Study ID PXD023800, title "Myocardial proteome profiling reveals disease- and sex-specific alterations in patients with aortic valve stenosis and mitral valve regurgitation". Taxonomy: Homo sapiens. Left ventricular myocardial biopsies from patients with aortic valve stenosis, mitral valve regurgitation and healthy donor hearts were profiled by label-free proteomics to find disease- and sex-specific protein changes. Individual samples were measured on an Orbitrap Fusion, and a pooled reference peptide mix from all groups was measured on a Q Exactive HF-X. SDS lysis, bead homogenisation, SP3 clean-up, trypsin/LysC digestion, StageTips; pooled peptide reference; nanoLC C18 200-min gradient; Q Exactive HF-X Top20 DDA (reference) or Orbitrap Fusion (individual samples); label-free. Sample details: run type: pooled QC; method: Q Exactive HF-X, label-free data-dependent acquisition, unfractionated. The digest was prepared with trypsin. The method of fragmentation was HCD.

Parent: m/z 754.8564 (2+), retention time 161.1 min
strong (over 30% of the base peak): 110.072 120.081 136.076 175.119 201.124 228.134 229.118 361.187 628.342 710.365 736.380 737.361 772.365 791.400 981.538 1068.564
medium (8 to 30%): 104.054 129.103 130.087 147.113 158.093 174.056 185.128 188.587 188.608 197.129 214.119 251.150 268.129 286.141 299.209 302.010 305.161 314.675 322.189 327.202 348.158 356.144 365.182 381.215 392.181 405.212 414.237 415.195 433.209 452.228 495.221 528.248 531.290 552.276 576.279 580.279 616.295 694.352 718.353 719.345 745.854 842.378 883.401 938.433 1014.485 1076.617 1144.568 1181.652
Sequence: EDLHLEPFYW(+31.99)K (90%)
Mods: dioxidation on W10
Theoretical neutral mass: 1507.6983 Da
Matched intensity: 31%
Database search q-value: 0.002
Precursor neutral mass: 1507.698 Da
Order not shown by the fragments: E1-L3, L5-E6, P7-F8
Interpreted peaks:
m/z 110.072: imm(H)
m/z 120.081: imm(F)
m/z 129.103: y1-H2O
m/z 130.087: y1-NH3
m/z 136.076: imm(Y)
m/z 147.113: y1
m/z 348.158: y2-NH3
m/z 365.182: y2
m/z 495.221: b4
m/z 528.248: y3
m/z 576.279: y8++
m/z 719.345: b6-H2O
m/z 737.361: b6
m/z 745.854: precursor-H2O++
m/z 772.365: y5
m/z 883.401: y6-H2O
m/z 1014.485: y7